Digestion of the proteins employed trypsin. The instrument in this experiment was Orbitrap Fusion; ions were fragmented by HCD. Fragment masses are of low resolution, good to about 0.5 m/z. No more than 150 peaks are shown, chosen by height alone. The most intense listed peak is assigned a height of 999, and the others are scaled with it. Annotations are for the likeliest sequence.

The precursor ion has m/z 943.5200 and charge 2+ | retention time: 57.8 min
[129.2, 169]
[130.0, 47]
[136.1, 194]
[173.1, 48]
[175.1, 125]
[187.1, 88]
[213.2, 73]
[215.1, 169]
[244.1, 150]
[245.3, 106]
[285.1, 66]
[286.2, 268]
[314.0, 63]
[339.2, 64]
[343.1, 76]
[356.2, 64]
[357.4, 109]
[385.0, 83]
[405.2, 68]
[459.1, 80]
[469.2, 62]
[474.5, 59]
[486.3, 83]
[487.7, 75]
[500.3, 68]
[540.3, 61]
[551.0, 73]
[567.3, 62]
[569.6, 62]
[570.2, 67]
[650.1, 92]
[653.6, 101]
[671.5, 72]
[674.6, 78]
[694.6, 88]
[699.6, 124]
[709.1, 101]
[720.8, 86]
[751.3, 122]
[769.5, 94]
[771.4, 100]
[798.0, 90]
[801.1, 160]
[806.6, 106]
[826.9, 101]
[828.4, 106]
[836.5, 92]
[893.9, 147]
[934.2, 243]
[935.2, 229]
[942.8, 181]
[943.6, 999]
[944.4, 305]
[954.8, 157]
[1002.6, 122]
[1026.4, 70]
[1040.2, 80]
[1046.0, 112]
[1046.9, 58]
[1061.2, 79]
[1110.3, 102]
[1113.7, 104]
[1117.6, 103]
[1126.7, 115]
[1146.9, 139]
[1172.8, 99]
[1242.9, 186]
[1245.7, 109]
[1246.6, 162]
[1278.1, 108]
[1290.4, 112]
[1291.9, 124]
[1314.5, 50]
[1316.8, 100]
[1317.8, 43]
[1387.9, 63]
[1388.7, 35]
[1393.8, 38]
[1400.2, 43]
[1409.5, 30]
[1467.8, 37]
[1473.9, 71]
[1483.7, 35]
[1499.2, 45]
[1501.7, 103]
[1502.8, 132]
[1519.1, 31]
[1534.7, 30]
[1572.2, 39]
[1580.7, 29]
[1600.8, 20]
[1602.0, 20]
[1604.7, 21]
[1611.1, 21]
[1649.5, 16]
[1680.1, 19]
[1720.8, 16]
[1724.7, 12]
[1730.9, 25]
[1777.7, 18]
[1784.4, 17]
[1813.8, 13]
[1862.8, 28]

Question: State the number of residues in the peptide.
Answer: It has 18 residues.

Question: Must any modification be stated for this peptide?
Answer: No modification to report.

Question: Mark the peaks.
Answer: 175.1 (y1+) | 187.1 (a2+) | 215.1 (b2+) | 286.2 (b3+) | 570.2 (b6+) | 694.6 (y13++) | 699.6 (y6+) | 769.5 (b8+) | 801.1 (y15++) | 836.5 (y16++) | 934.2 (p-H2O++) | 1002.6 (y9+) | 1117.6 (y10+) | 1245.7 (y11+) | 1316.8 (y12+) | 1317.8 (y12+ iso1) | 1387.9 (y13+) | 1483.7 (y14-H2O+) | 1501.7 (y14+) | 1600.8 (y15+) | 1602.0 (y15+ iso1)

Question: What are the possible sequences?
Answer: TLAVNAAQDSTDLVAKLR, probability 99%

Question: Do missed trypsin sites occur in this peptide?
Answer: 1, on the C-terminal side of K16.

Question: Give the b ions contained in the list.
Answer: b2, b3, b6 and b8.

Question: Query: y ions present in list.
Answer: y1, y6, y9, y10, y11, y12, y13, y14, y15 and y16.

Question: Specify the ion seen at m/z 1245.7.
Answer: You are looking at y11+ at m/z 1245.7, which corresponds to the last 11 residues (QDSTDLVAKLR), charge 1+.